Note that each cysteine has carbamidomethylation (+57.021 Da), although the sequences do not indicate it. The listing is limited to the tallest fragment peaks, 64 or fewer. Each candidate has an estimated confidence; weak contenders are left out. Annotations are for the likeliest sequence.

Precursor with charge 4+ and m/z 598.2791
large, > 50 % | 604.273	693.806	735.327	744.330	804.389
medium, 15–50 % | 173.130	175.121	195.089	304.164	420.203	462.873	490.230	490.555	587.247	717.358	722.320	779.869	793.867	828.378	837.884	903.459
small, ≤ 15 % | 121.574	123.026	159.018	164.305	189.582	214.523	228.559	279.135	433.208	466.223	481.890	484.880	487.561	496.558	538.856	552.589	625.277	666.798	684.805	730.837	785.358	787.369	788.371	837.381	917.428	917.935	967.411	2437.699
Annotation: y5 at 604.273 | y7 at 804.389 | b12²⁺ at 693.806 | b13²⁺ at 744.330 | b13-H2O²⁺ at 735.327 | b12³⁺ at 462.873 | y4 at 490.230 | b15-H2O²⁺ at 828.378 | b2 at 195.089 | b14²⁺ at 793.867 | y2 at 304.164 | y6 at 717.358 | b4 at 420.203 | y5-NH3 at 587.247 | y1 at 175.121 | y8 at 903.459 | b8²⁺ at 466.223 | b13³⁺ at 496.558 | y16²⁺ iso1 at 917.935 | y16²⁺ at 917.428 | b5²⁺ at 279.135 | b12-H2O²⁺ at 684.805 | b15²⁺ at 837.381 | b14-NH3²⁺ at 785.358 | y7-NH3 at 787.369 | y3 at 433.208
Putative peptide: HGPQHSMRPENDTVSLNGEER 99%
Formula: C96H152N34O36S; Monoisotopic mass: 2389.0829 Da; Matched intensity: 73%; Backbone bonds with an ion: 13 of 20; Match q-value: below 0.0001; From protein: La-related protein 1-like (LOC113508673, A0A7E5X2W4); Measured neutral mass: 2389.087 Da; Residues the ladder does not order: H1-G2, P3-Q4, S6-R8, P9-D12

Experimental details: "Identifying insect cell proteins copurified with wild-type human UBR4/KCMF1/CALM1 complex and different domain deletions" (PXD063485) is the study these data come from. Species sampled: Trichoplusia ni. The sample: strain: High Five cells; material: purified recombinant human UBR4/KCMF1/CALM1 complex with copurified insect proteins; extract: HisTrap affinity and size-exclusion purification. Digested with trypsin. Acquisition details: instrument Orbitrap Exploris 480, fragmentation HCD.